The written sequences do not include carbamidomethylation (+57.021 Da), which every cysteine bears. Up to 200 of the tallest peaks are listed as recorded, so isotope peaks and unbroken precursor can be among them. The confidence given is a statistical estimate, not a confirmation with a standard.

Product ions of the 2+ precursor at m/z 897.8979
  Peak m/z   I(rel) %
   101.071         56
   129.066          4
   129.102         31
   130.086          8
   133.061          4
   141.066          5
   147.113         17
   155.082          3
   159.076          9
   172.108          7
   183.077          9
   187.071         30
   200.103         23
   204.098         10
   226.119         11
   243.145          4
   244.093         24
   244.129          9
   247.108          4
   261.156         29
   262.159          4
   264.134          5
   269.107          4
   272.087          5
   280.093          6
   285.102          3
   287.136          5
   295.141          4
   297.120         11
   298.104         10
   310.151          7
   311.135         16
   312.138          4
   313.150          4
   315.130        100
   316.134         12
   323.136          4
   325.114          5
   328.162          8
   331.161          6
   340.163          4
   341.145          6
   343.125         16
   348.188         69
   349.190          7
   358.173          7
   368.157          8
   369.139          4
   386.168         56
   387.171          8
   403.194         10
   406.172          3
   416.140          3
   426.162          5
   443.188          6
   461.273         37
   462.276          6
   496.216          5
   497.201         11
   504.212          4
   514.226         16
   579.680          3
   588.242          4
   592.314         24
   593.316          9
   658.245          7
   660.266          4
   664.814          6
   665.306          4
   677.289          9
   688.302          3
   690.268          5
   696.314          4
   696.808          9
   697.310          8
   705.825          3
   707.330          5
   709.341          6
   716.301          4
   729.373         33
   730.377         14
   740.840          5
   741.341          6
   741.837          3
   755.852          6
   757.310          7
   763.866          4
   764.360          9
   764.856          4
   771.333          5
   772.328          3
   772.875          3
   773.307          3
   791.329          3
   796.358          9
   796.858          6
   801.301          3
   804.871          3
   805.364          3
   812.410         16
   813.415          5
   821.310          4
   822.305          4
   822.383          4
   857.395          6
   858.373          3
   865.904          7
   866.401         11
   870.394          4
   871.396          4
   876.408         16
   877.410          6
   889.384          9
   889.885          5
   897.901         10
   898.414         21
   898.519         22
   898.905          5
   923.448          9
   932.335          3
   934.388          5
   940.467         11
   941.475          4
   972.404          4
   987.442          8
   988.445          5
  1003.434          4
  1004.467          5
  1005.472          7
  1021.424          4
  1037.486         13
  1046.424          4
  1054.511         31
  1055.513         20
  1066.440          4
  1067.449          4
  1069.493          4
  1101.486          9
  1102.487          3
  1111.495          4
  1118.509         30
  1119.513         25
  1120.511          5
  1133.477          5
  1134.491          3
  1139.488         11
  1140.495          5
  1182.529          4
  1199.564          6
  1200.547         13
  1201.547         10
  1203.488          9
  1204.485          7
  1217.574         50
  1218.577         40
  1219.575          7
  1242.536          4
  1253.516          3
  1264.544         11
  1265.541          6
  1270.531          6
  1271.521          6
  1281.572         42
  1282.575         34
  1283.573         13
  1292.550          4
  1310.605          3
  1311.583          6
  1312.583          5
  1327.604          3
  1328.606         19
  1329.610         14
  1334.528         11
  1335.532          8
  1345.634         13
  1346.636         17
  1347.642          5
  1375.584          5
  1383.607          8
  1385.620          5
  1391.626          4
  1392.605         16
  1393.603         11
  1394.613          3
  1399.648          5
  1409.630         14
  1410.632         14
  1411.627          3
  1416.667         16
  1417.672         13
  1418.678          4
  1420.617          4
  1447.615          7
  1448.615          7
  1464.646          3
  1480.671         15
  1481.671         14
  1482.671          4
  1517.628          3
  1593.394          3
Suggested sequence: ADQAQYNQM[Oxidation]HMLSNK
Certainty: 99%
Calculated monoisotopic mass: 1793.7825 Da; Precursor error: -0.7 ppm; Intensity explained: 76%; Bonds covered: 13 of 14
Explained peaks:
* 101.071 = imm. Q
* 129.102 = y1-H2O
* 130.086 = y1-NH3
* 147.113 = y1
* 159.076 = a2
* 172.108 = int. QA-CO
* 187.071 = b2
* 200.103 = int. QA
* 243.145 = y2-H2O
* 244.093 = int. DQ
* 244.129 = y2-NH3
* 261.156 = y2
* 262.159 = y2 13C
* 269.107 = int. HM
* 285.102 = int. M[Oxidation]H
* 287.136 = a3
* 297.120 = b3-H2O
* 298.104 = b3-NH3
* 315.130 = b3
* 316.134 = b3 13C
* 328.162 = int. QAQ
* 331.161 = y3-NH3
* 348.188 = y3
* 349.190 = y3 13C
* 358.173 = a4
* 368.157 = b4-H2O
* 369.139 = b4-NH3
* 386.168 = b4
* 387.171 = b4 13C
* 406.172 = int. QYN
* 416.140 = int. M[Oxidation]HM
* 443.188 = int. DQAQ
* 461.273 = y4
* 462.276 = y4 13C
* 496.216 = b5-H2O
* 497.201 = b5-NH3
* 514.226 = b5
* 592.314 = y5
* 593.316 = y5 13C
* 660.266 = b6-NH3
* 677.289 = b6
* 696.314 = y11-H2O++
* 696.808 = y11-NH3++
* 697.310 = y11-NH3++ 13C
* 729.373 = y6
* 730.377 = y6 13C
* 740.840 = y12++
* 741.341 = y12++ 13C
* 741.837 = y12++ 13C2
* 772.875 = y13-CH4SO++
* 791.329 = b7
* 796.358 = y13-NH3++
* 796.858 = y13-NH3++ 13C
* 804.871 = y13++
* 805.364 = y13++ 13C
* 812.410 = y7-CH4SO
* 813.415 = y7-CH4SO 13C
* 865.904 = precursor-CH4SO++
* 866.401 = precursor-CH4SO++ 13C
* 876.408 = y7
* 877.410 = y7 13C
* 889.384 = precursor-NH3++
* 889.885 = precursor-NH3++ 13C
* 897.901 = precursor++
* 898.414 = precursor++ 13C
* 898.905 = precursor++ 13C2
* 940.467 = y8-CH4SO
* 941.475 = y8-CH4SO 13C
* 987.442 = y8-NH3
* 988.445 = y8-NH3 13C
* 1004.467 = y8
* 1054.511 = y9-CH4SO
* 1055.513 = y9-CH4SO 13C
* 1101.486 = y9-NH3
* 1102.487 = y9-NH3 13C
* 1118.509 = y9
* 1119.513 = y9 13C
* 1120.511 = y9 13C2
* 1139.488 = b10-CH4SO
* 1140.495 = b10-CH4SO 13C
* 1203.488 = b10
* 1204.485 = b10 13C
* 1217.574 = y10-CH4SO
* 1218.577 = y10-CH4SO 13C
* 1219.575 = y10-CH4SO 13C2
* 1264.544 = y10-NH3
* 1265.541 = y10-NH3 13C
* 1270.531 = b11-CH4SO
* 1271.521 = b11-CH4SO 13C
* 1281.572 = y10
* 1282.575 = y10 13C
* 1283.573 = y10 13C2
* 1334.528 = b11
* 1335.532 = b11 13C
* 1345.634 = y11-CH4SO
* 1346.636 = y11-CH4SO 13C
* 1347.642 = y11-CH4SO 13C2
* 1383.607 = b12-CH4SO
* 1391.626 = y11-H2O
* 1392.605 = y11-NH3
* 1393.603 = y11-NH3 13C
* 1394.613 = y11-NH3 13C2
* 1409.630 = y11
* 1410.632 = y11 13C
* 1411.627 = y11 13C2
* 1416.667 = y12-CH4SO
* 1417.672 = y12-CH4SO 13C
* 1418.678 = y12-CH4SO 13C2
* 1447.615 = b12
* 1448.615 = b12 13C
* 1480.671 = y12
* 1481.671 = y12 13C
* 1482.671 = y12 13C2
* 1517.628 = b13-NH3

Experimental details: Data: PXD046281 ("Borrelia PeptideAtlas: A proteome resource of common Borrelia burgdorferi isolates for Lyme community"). The specimen is from Borreliella burgdorferi. Conditions of this sample: run type: fraction series; strain: B31-5A4; extract: total proteome, high pH reversed-phase fractionation; fraction: fraction 4.